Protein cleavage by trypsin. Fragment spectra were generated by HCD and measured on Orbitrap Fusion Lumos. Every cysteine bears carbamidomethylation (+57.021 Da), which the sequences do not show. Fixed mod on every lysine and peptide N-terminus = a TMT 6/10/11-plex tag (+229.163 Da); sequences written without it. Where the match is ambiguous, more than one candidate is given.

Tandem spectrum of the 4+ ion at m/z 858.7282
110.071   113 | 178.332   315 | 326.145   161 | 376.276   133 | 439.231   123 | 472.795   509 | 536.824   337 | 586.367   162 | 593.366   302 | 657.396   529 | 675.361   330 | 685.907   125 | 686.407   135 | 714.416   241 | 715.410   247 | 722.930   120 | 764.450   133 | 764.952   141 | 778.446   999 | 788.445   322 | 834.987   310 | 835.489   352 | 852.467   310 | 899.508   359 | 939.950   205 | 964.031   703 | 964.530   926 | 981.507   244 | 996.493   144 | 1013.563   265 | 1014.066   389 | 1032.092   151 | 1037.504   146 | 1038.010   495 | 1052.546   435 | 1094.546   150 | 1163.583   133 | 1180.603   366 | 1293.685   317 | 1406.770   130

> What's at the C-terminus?
Arginine, i.e. R.

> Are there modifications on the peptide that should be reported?
The answer is no.

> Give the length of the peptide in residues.
Peptide length = 26 residues.

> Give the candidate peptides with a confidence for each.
{"KLEDQLQGGQLEEVILQAEHELNLAR": "99%"}

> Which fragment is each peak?
110.071 → immonium H
472.795 → b4^2
536.824 → b5^2
586.367 → y5
593.366 → b6^2
657.396 → b7^2
685.907 → b8^2
686.407 → b8^2 isotope
714.416 → b9^2
715.410 → y6
778.446 → b10^2
834.987 → b11^2
835.489 → b11^2 isotope
852.467 → y7
899.508 → b12^2
964.031 → b13^2
964.530 → b13^2 isotope
981.507 → y8
1013.563 → b14^2
1014.066 → b14^2 isotope
1052.546 → y9
1163.583 → y10-17
1180.603 → y10
1293.685 → y11
1406.770 → y12

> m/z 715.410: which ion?
Peak m/z 715.410 -> y6: the last 6 residues (ELNLAR), charge 1+.

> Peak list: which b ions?
b4, b5, b6, b7, b8, b9, b10, b11, b12, b13 and b14.